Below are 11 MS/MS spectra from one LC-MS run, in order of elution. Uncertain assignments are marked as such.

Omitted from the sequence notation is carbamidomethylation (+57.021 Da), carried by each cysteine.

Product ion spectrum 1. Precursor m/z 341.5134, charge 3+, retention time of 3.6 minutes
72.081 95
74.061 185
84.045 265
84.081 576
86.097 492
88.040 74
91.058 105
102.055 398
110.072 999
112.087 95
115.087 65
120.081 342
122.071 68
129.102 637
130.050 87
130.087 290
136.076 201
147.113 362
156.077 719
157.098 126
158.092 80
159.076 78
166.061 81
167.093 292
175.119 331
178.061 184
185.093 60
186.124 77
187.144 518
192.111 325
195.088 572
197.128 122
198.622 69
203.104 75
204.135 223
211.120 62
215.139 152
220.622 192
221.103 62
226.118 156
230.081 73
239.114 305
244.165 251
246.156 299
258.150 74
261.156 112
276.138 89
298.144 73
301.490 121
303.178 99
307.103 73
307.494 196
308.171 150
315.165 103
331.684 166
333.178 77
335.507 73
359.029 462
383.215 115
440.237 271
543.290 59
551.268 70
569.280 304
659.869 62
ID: THTLEGHAR with an M+1 precursor
Reliability: 99%
Competing matches: none close
Protein: Kinesin-like protein klp-12 (klp-12, G5EGS3) | Protein positions: 1277-1285
Ions assigned:
72.081 95 n/a
74.061 185 a1
84.045 265 imm(E-18)
84.081 576 n/a
86.097 492 imm(L/I)
88.040 74 n/a
91.058 105 n/a
102.055 398 imm(E)
110.072 999 imm(H)
112.087 95 imm(R-17)
115.087 65 n/a
120.081 342 n/a
122.071 68 n/a
129.102 637 n/a
130.050 87 n/a
130.087 290 n/a
136.076 201 n/a
147.113 362 n/a
156.077 719 n/a
157.098 126 n/a
158.092 80 y1-17
159.076 78 n/a
166.061 81 n/a
167.093 292 n/a
175.119 331 y1
178.061 184 n/a
185.093 60 n/a
186.124 77 n/a
187.144 518 n/a
192.111 325 y3^2
195.088 572 n/a
197.128 122 n/a
198.622 69 n/a
203.104 75 n/a
204.135 223 n/a
211.120 62 a2
215.139 152 n/a
220.622 192 y4^2
221.103 62 b2-18
226.118 156 n/a
230.081 73 n/a
239.114 305 b2
244.165 251 n/a
246.156 299 y2
258.150 74 n/a
261.156 112 n/a
276.138 89 y5-18^2
298.144 73 n/a
301.490 121 n/a
303.178 99 n/a
307.103 73 n/a
307.494 196 y8^3
308.171 150 n/a
315.165 103 n/a
331.684 166 n/a
333.178 77 n/a
335.507 73 n/a
359.029 462 n/a
383.215 115 y3
440.237 271 y4
543.290 59 n/a
551.268 70 y5-18
569.280 304 y5
659.869 62 n/a

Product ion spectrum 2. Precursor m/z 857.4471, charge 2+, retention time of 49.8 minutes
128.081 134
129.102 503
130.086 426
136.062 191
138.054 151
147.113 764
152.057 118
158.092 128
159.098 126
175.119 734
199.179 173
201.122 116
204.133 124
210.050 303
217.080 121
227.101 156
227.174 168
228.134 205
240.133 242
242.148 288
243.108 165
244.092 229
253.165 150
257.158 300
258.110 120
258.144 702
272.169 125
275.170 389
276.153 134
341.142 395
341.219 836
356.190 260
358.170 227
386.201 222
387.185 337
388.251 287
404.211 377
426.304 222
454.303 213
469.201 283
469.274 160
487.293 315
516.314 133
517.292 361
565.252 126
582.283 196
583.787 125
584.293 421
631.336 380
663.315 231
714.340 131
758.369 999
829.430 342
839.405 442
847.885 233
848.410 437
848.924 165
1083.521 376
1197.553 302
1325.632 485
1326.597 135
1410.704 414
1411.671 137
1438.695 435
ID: IREETEVPENQLQK with an M+1 precursor
Reliability: 90%
Competing matches: none close
Protein: Apical junction molecule ajm-1 (ajm-1, A0A1C3NSL9) | Protein positions: 1169-1182
Ions assigned:
128.081 134 n/a
129.102 503 y1-18
130.086 426 y1-17
136.062 191 n/a
138.054 151 n/a
147.113 764 y1
152.057 118 n/a
158.092 128 n/a
159.098 126 n/a
175.119 734 n/a
199.179 173 n/a
201.122 116 n/a
204.133 124 n/a
210.050 303 n/a
217.080 121 n/a
227.101 156 n/a
227.174 168 n/a
228.134 205 n/a
240.133 242 n/a
242.148 288 n/a
243.108 165 n/a
244.092 229 n/a
253.165 150 b2-17
257.158 300 y2-18
258.110 120 n/a
258.144 702 y2-17
272.169 125 n/a
275.170 389 y2
276.153 134 n/a
341.142 395 int PEN
341.219 836 n/a
356.190 260 int NQL
358.170 227 n/a
386.201 222 n/a
387.185 337 n/a
388.251 287 y3
404.211 377 n/a
426.304 222 n/a
454.303 213 n/a
469.201 283 int PENQ
469.274 160 n/a
487.293 315 n/a
516.314 133 y4
517.292 361 n/a
565.252 126 n/a
582.283 196 int PENQL
583.787 125 n/a
584.293 421 y10-18^2
631.336 380 n/a
663.315 231 b11^2
714.340 131 n/a
758.369 999 b6
829.430 342 n/a
839.405 442 b7-18
847.885 233 n/a
848.410 437 p-17^2
848.924 165 n/a
1083.521 376 b9
1197.553 302 b10
1325.632 485 b11
1326.597 135 n/a
1410.704 414 a12
1411.671 137 n/a
1438.695 435 b12

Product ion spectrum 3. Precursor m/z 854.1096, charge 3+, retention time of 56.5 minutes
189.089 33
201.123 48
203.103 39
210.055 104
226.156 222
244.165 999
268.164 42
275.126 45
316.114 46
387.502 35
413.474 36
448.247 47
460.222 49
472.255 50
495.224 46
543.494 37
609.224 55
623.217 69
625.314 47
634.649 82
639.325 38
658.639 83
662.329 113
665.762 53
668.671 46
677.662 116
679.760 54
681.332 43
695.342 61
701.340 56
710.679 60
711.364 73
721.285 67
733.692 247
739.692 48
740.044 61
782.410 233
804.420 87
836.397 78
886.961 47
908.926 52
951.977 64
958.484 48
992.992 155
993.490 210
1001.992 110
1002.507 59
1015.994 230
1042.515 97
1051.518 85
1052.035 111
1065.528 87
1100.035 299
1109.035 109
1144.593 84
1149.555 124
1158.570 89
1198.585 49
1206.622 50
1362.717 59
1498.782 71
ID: VDTRPVINVETHHHHEEVSVPK with an M+1 precursor
Reliability: 85%
Competing matches: none close
Protein: Na(+)/H(+) exchange regulatory cofactor-like protein nrfl-1 (nrfl-1, G5EDM4) | Protein positions: 245-266
Ions assigned:
189.089 33 n/a
201.123 48 n/a
203.103 39 n/a
210.055 104 n/a
226.156 222 y2-18
244.165 999 y2
268.164 42 n/a
275.126 45 n/a
316.114 46 n/a
387.502 35 n/a
413.474 36 n/a
448.247 47 b8^2
460.222 49 n/a
472.255 50 b4
495.224 46 int HEEV
543.494 37 n/a
609.224 55 n/a
623.217 69 n/a
625.314 47 n/a
634.649 82 n/a
639.325 38 n/a
658.639 83 n/a
662.329 113 n/a
665.762 53 n/a
668.671 46 n/a
677.662 116 n/a
679.760 54 n/a
681.332 43 n/a
695.342 61 n/a
701.340 56 n/a
710.679 60 n/a
711.364 73 n/a
721.285 67 n/a
733.692 247 n/a
739.692 48 n/a
740.044 61 n/a
782.410 233 y20^3
804.420 87 n/a
836.397 78 n/a
886.961 47 b15^2
908.926 52 n/a
951.977 64 n/a
958.484 48 n/a
992.992 155 n/a
993.490 210 n/a
1001.992 110 n/a
1002.507 59 n/a
1015.994 230 b17^2
1042.515 97 n/a
1051.518 85 n/a
1052.035 111 n/a
1065.528 87 b18^2
1100.035 299 b19-18^2
1109.035 109 b19^2
1144.593 84 n/a
1149.555 124 b20-18^2
1158.570 89 b20^2
1198.585 49 y10
1206.622 50 n/a
1362.717 59 n/a
1498.782 71 b13

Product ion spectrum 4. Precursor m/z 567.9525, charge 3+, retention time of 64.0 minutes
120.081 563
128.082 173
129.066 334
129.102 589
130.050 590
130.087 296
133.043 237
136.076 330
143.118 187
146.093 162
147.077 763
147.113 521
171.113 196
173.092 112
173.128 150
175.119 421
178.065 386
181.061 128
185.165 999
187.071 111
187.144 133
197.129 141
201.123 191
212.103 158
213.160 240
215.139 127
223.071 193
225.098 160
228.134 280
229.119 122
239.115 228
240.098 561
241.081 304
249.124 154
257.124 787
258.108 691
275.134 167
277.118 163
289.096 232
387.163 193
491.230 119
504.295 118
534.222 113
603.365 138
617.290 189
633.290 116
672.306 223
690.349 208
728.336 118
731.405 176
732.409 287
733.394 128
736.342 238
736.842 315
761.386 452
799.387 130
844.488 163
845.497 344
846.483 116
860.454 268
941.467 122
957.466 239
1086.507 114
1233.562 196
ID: IARQASRM(ox)GNHDMAK
Reliability: 20%
Competing matches: KELPFEMLDLM(ox)YR with an M+1 precursor [15%]; KELPFEM(ox)LDLMYR with an M+1 precursor [5%]
Ions assigned under the best match:
120.081 563 n/a
128.082 173 n/a
129.066 334 n/a
129.102 589 y1-18
130.050 590 n/a
130.087 296 y1-17
133.043 237 n/a
136.076 330 n/a
143.118 187 n/a
146.093 162 n/a
147.077 763 n/a
147.113 521 y1
171.113 196 n/a
173.092 112 n/a
173.128 150 n/a
175.119 421 n/a
178.065 386 n/a
181.061 128 n/a
185.165 999 n/a
187.071 111 n/a
187.144 133 n/a
197.129 141 n/a
201.123 191 y2-17
212.103 158 n/a
213.160 240 n/a
215.139 127 n/a
223.071 193 n/a
225.098 160 n/a
228.134 280 n/a
229.119 122 n/a
239.115 228 n/a
240.098 561 n/a
241.081 304 n/a
249.124 154 n/a
257.124 787 n/a
258.108 691 n/a
275.134 167 n/a
277.118 163 n/a
289.096 232 n/a
387.163 193 n/a
491.230 119 n/a
504.295 118 n/a
534.222 113 n/a
603.365 138 n/a
617.290 189 n/a
633.290 116 n/a
672.306 223 y12-18^2
690.349 208 n/a
728.336 118 n/a
731.405 176 n/a
732.409 287 n/a
733.394 128 n/a
736.342 238 n/a
736.842 315 n/a
761.386 452 n/a
799.387 130 n/a
844.488 163 n/a
845.497 344 n/a
846.483 116 n/a
860.454 268 n/a
941.467 122 n/a
957.466 239 n/a
1086.507 114 n/a
1233.562 196 y11

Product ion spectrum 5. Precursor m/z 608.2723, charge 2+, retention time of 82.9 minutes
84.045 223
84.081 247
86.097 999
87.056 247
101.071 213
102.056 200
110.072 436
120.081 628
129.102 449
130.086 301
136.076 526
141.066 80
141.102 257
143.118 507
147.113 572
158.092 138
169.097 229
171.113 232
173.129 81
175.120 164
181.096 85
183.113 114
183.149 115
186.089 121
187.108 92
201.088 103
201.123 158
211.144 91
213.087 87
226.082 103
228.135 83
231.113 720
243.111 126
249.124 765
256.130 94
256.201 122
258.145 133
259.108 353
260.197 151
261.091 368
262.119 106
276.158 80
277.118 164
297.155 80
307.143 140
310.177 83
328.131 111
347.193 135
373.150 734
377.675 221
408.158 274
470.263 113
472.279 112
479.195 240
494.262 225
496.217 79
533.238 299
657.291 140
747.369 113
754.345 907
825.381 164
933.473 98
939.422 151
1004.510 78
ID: EFNAPM(diox)FAEK
Reliability: 90%
Competing matches: none close
Protein: Annexin (nex-1, G5EEA8) | Protein positions: 13-22
Ions assigned:
84.045 223 imm(E-18)
84.081 247 imm(K-17)
86.097 999 n/a
87.056 247 imm(N)
101.071 213 n/a
102.056 200 a1
110.072 436 n/a
120.081 628 imm(F)
129.102 449 y1-18
130.086 301 y1-17
136.076 526 n/a
141.066 80 n/a
141.102 257 n/a
143.118 507 n/a
147.113 572 y1
158.092 138 n/a
169.097 229 n/a
171.113 232 n/a
173.129 81 n/a
175.120 164 n/a
181.096 85 n/a
183.113 114 n/a
183.149 115 n/a
186.089 121 n/a
187.108 92 n/a
201.088 103 n/a
201.123 158 n/a
211.144 91 n/a
213.087 87 n/a
226.082 103 n/a
228.135 83 n/a
231.113 720 n/a
243.111 126 n/a
249.124 765 a2
256.130 94 n/a
256.201 122 n/a
258.145 133 y2-18
259.108 353 b2-18
260.197 151 n/a
261.091 368 n/a
262.119 106 n/a
276.158 80 y2
277.118 164 b2
297.155 80 n/a
307.143 140 n/a
310.177 83 n/a
328.131 111 n/a
347.193 135 y3
373.150 734 b3-18
377.675 221 y6^2
408.158 274 int PM(diox)F
470.263 113 n/a
472.279 112 n/a
479.195 240 int APM(diox)F
494.262 225 y4
496.217 79 n/a
533.238 299 n/a
657.291 140 y5
747.369 113 n/a
754.345 907 y6
825.381 164 y7
933.473 98 n/a
939.422 151 y8
1004.510 78 n/a

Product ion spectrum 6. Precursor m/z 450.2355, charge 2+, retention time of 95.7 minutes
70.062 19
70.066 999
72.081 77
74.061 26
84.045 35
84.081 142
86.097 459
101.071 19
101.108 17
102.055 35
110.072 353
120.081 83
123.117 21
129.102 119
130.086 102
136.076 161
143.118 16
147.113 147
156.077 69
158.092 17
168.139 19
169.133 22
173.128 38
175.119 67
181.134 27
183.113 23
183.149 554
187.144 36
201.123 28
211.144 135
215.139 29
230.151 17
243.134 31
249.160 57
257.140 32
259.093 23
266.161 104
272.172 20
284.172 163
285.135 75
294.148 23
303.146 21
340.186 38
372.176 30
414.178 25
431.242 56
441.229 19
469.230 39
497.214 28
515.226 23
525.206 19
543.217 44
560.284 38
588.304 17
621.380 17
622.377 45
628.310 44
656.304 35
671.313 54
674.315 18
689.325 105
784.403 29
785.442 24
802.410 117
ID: PLEEFHK
Reliability: 99%
Competing matches: none close
Specificity: one end was not made by the enzyme
Ions assigned:
70.062 19 n/a
70.066 999 imm(P)
72.081 77 n/a
74.061 26 n/a
84.045 35 imm(E-18)
84.081 142 imm(K-17)
86.097 459 imm(L/I)
101.071 19 n/a
101.108 17 imm(K)
102.055 35 imm(E)
110.072 353 imm(H)
120.081 83 imm(F)
123.117 21 n/a
129.102 119 y1-18
130.086 102 y1-17
136.076 161 n/a
143.118 16 n/a
147.113 147 y1
156.077 69 n/a
158.092 17 n/a
168.139 19 n/a
169.133 22 n/a
173.128 38 n/a
175.119 67 n/a
181.134 27 n/a
183.113 23 n/a
183.149 554 a2
187.144 36 n/a
201.123 28 n/a
211.144 135 b2
215.139 29 int LE-28
230.151 17 n/a
243.134 31 int LE
249.160 57 n/a
257.140 32 int FH-28
259.093 23 int EE
266.161 104 y2-18
272.172 20 n/a
284.172 163 y2
285.135 75 int FH
294.148 23 n/a
303.146 21 n/a
340.186 38 b3
372.176 30 int LEE
414.178 25 int EFH
431.242 56 y3
441.229 19 p-18^2
469.230 39 b4
497.214 28 n/a
515.226 23 n/a
525.206 19 n/a
543.217 44 int EEFH
560.284 38 y4
588.304 17 n/a
621.380 17 n/a
622.377 45 n/a
628.310 44 n/a
656.304 35 n/a
671.313 54 y5-18
674.315 18 n/a
689.325 105 y5
784.403 29 y6-18
785.442 24 n/a
802.410 117 y6

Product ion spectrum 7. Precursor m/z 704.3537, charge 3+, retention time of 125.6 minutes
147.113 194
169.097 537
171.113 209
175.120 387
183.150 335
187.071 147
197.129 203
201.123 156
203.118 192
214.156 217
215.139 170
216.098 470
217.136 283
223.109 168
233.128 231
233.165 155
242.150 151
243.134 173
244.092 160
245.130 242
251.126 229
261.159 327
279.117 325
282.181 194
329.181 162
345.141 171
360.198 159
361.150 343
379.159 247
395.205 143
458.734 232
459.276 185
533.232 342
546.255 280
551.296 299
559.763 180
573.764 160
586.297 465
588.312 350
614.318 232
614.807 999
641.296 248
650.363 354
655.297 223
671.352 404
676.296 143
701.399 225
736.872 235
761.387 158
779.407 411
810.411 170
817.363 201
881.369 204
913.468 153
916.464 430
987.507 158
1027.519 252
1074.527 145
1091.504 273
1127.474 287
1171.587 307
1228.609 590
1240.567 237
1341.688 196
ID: FMLPVM(ox)KDGSNDEIIDLR with an M+2 precursor
Reliability: 35%
Competing matches: none close
Ions assigned:
147.113 194 n/a
169.097 537 n/a
171.113 209 n/a
175.120 387 y1
183.150 335 n/a
187.071 147 n/a
197.129 203 n/a
201.123 156 n/a
203.118 192 n/a
214.156 217 n/a
215.139 170 n/a
216.098 470 n/a
217.136 283 n/a
223.109 168 n/a
233.128 231 n/a
233.165 155 n/a
242.150 151 n/a
243.134 173 n/a
244.092 160 n/a
245.130 242 n/a
251.126 229 a2
261.159 327 n/a
279.117 325 b2
282.181 194 n/a
329.181 162 n/a
345.141 171 n/a
360.198 159 n/a
361.150 343 n/a
379.159 247 n/a
395.205 143 n/a
458.734 232 n/a
459.276 185 n/a
533.232 342 n/a
546.255 280 n/a
551.296 299 n/a
559.763 180 n/a
573.764 160 n/a
586.297 465 n/a
588.312 350 b5
614.318 232 n/a
614.807 999 n/a
641.296 248 n/a
650.363 354 n/a
655.297 223 n/a
671.352 404 b6-64
676.296 143 b12^2
701.399 225 n/a
736.872 235 n/a
761.387 158 n/a
779.407 411 n/a
810.411 170 n/a
817.363 201 n/a
881.369 204 n/a
913.468 153 n/a
916.464 430 n/a
987.507 158 y8
1027.519 252 n/a
1074.527 145 y9
1091.504 273 n/a
1127.474 287 n/a
1171.587 307 n/a
1228.609 590 n/a
1240.567 237 n/a
1341.688 196 n/a

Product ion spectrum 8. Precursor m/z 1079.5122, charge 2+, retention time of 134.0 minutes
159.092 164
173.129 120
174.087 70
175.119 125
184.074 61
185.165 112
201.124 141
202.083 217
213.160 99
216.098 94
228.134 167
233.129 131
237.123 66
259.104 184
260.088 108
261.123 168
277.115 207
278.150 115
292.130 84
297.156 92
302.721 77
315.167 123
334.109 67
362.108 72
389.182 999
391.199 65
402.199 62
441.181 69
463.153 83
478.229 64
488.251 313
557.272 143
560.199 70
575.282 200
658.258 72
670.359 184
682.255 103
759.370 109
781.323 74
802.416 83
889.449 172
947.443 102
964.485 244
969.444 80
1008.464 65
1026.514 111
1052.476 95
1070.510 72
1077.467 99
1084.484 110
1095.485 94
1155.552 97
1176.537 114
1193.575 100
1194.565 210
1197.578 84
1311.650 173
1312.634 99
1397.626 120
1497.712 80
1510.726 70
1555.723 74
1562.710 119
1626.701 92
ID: NSWGNTWGVEHGYIYFAR with an M+1 precursor
Reliability: 75%
Competing matches: NSWGN(deam)TWGVEHGYIYFAR [5%]
Protein: Pept_C1 domain-containing protein (CELE_R07E3.1, Q21810) | Protein positions: 369-386
Ions assigned under the best match:
159.092 164 imm(W)
173.129 120 n/a
174.087 70 a2
175.119 125 y1
184.074 61 b2-18
185.165 112 n/a
201.124 141 n/a
202.083 217 b2
213.160 99 n/a
216.098 94 n/a
228.134 167 n/a
233.129 131 n/a
237.123 66 n/a
259.104 184 n/a
260.088 108 n/a
261.123 168 n/a
277.115 207 n/a
278.150 115 n/a
292.130 84 n/a
297.156 92 n/a
302.721 77 n/a
315.167 123 n/a
334.109 67 n/a
362.108 72 n/a
389.182 999 n/a
391.199 65 n/a
402.199 62 n/a
441.181 69 n/a
463.153 83 n/a
478.229 64 n/a
488.251 313 n/a
557.272 143 n/a
560.199 70 n/a
575.282 200 n/a
658.258 72 n/a
670.359 184 n/a
682.255 103 n/a
759.370 109 n/a
781.323 74 n/a
802.416 83 n/a
889.449 172 y7
947.443 102 n/a
964.485 244 n/a
969.444 80 y16-18^2
1008.464 65 n/a
1026.514 111 y8
1052.476 95 n/a
1070.510 72 n/a
1077.467 99 n/a
1084.484 110 n/a
1095.485 94 n/a
1155.552 97 y9
1176.537 114 n/a
1193.575 100 n/a
1194.565 210 n/a
1197.578 84 n/a
1311.650 173 y11
1312.634 99 n/a
1397.626 120 n/a
1497.712 80 y12
1510.726 70 n/a
1555.723 74 n/a
1562.710 119 n/a
1626.701 92 n/a

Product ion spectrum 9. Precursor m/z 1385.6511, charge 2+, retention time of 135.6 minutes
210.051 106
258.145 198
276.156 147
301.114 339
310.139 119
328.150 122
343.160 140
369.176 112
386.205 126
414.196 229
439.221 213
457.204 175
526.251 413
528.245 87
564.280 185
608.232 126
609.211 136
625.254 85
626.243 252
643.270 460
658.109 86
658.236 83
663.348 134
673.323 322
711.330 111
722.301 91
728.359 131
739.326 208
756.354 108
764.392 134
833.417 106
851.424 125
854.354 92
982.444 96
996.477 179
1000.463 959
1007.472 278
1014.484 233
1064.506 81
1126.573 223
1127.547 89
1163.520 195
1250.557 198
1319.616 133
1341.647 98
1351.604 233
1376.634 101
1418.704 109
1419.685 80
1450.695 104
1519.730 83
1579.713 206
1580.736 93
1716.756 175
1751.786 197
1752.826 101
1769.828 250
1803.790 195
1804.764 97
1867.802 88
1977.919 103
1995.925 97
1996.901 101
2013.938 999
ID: ADNLNDIPLSHEVTSYPTEFSYEK with an M+1 precursor
Reliability: 99%
Competing matches: none close
Protein: 63 kDa sperm flagellar membrane protein (CELE_ZC247.1, G5EBP5)
Ions assigned:
210.051 106 n/a
258.145 198 y2-18
276.156 147 y2
301.114 339 b3
310.139 119 int PTE-18
328.150 122 int PTE
343.160 140 int DNL
369.176 112 n/a
386.205 126 a4
414.196 229 b4
439.221 213 y3
457.204 175 int DNLN
526.251 413 y4
528.245 87 b5
564.280 185 int PLSHE
608.232 126 n/a
609.211 136 n/a
625.254 85 b6-18
626.243 252 b6-17
643.270 460 b6
658.109 86 n/a
658.236 83 n/a
663.348 134 int PLSHEV
673.323 322 y5
711.330 111 n/a
722.301 91 n/a
728.359 131 a7
739.326 208 b7-17
756.354 108 b7
764.392 134 n/a
833.417 106 n/a
851.424 125 n/a
854.354 92 n/a
982.444 96 y8-18
996.477 179 n/a
1000.463 959 y8
1007.472 278 y17^2
1014.484 233 n/a
1064.506 81 n/a
1126.573 223 n/a
1127.547 89 n/a
1163.520 195 y9
1250.557 198 y10
1319.616 133 b12
1341.647 98 n/a
1351.604 233 y11
1376.634 101 p-17^2
1418.704 109 b13
1419.685 80 n/a
1450.695 104 y12
1519.730 83 b14
1579.713 206 y13
1580.736 93 n/a
1716.756 175 y14
1751.786 197 n/a
1752.826 101 b16-17
1769.828 250 b16
1803.790 195 y15
1804.764 97 n/a
1867.802 88 n/a
1977.919 103 n/a
1995.925 97 y17-18
1996.901 101 y17-17
2013.938 999 y17

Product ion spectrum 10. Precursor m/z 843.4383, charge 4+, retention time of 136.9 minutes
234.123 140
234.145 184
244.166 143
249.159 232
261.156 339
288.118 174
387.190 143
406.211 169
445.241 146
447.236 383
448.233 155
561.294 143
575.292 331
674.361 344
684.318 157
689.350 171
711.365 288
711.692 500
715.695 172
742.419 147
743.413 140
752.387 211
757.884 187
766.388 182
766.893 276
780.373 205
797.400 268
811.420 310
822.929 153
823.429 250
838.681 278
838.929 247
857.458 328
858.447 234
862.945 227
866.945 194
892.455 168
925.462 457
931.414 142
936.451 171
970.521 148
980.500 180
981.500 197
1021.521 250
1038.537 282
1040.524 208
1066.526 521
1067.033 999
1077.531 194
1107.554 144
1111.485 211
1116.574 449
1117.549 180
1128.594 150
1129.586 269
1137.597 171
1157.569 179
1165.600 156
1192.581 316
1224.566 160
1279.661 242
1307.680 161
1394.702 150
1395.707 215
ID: NFEHRIPLNSVSHLSIDGDVVLNHVQWGGK with an M+3 precursor
Reliability: 95%
Competing matches: none close
Protein: 32 kDa beta-galactoside-binding lectin lec-3 (lec-3, Q09581) | Protein positions: 115-144
Ions assigned:
234.123 140 a2
234.145 184 n/a
244.166 143 n/a
249.159 232 n/a
261.156 339 y3
288.118 174 n/a
387.190 143 n/a
406.211 169 y7^2
445.241 146 n/a
447.236 383 y4
448.233 155 n/a
561.294 143 b9^2
575.292 331 y5
674.361 344 y6
684.318 157 b5
689.350 171 b12-17^2
711.365 288 b19^3
711.692 500 n/a
715.695 172 n/a
742.419 147 n/a
743.413 140 n/a
752.387 211 n/a
757.884 187 b13-17^2
766.388 182 b13^2
766.893 276 b13^2 isotope
780.373 205 b6-17
797.400 268 b6
811.420 310 y7
822.929 153 b14^2
823.429 250 b14^2 isotope
838.681 278 n/a
838.929 247 n/a
857.458 328 n/a
858.447 234 n/a
862.945 227 n/a
866.945 194 n/a
892.455 168 n/a
925.462 457 y8
931.414 142 n/a
936.451 171 n/a
970.521 148 n/a
980.500 180 b17^2
981.500 197 n/a
1021.521 250 y9-17
1038.537 282 y9
1040.524 208 n/a
1066.526 521 b19^2
1067.033 999 b19^2 isotope
1077.531 194 n/a
1107.554 144 b20-17^2
1111.485 211 n/a
1116.574 449 n/a
1117.549 180 n/a
1128.594 150 n/a
1129.586 269 n/a
1137.597 171 y10
1157.569 179 n/a
1165.600 156 b21^2
1192.581 316 n/a
1224.566 160 n/a
1279.661 242 n/a
1307.680 161 b11
1394.702 150 b12
1395.707 215 b12 isotope

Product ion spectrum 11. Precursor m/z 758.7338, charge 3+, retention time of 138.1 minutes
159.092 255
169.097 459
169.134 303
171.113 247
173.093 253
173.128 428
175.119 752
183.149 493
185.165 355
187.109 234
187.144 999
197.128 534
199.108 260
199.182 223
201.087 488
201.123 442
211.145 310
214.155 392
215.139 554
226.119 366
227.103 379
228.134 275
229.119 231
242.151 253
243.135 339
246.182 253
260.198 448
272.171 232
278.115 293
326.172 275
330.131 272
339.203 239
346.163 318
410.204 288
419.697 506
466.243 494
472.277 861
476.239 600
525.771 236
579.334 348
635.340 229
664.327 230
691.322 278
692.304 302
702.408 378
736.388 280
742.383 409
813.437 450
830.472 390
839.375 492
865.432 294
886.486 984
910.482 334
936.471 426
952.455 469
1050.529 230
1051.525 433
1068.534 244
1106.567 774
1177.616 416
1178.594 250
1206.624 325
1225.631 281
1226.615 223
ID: QLTN(deam)NHFLVYNVQEAELIK
Reliability: 40%
Competing matches: QLTNN(deam)HFLVYNVQEAELIK [35%]
Ions assigned under the best match:
159.092 255 n/a
169.097 459 n/a
169.134 303 n/a
171.113 247 n/a
173.093 253 n/a
173.128 428 n/a
175.119 752 n/a
183.149 493 n/a
185.165 355 n/a
187.109 234 n/a
187.144 999 y3^2
197.128 534 n/a
199.108 260 n/a
199.182 223 n/a
201.087 488 n/a
201.123 442 n/a
211.145 310 n/a
214.155 392 a2
215.139 554 n/a
226.119 366 n/a
227.103 379 n/a
228.134 275 n/a
229.119 231 n/a
242.151 253 b2
243.135 339 n/a
246.182 253 n/a
260.198 448 y2
272.171 232 n/a
278.115 293 n/a
326.172 275 b3-17
330.131 272 int EAE
339.203 239 n/a
346.163 318 b6-18^2
410.204 288 n/a
419.697 506 b7-18^2
466.243 494 n/a
472.277 861 n/a
476.239 600 b8-18^2
525.771 236 b9-18^2
579.334 348 n/a
635.340 229 n/a
664.327 230 b11-18^2
691.322 278 b6-18
692.304 302 b6-17
702.408 378 y6
736.388 280 n/a
742.383 409 n/a
813.437 450 y7-17
830.472 390 y7
839.375 492 b7-17
865.432 294 n/a
886.486 984 n/a
910.482 334 n/a
936.471 426 n/a
952.455 469 b8-17
1050.529 230 b9-18
1051.525 433 b9-17
1068.534 244 b9
1106.567 774 n/a
1177.616 416 n/a
1178.594 250 n/a
1206.624 325 y10
1225.631 281 n/a
1226.615 223 n/a

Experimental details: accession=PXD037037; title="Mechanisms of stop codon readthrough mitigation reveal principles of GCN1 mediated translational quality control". The study covers Caenorhabditis elegans and Homo sapiens. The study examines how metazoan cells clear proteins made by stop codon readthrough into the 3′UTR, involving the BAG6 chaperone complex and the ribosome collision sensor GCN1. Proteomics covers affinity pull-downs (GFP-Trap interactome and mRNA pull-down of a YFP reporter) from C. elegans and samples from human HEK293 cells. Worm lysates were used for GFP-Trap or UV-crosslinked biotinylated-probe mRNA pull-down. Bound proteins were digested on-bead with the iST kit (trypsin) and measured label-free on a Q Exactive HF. Proteolysis: trypsin. Note that the data were acquired on Q Exactive HF with HCD fragmentation.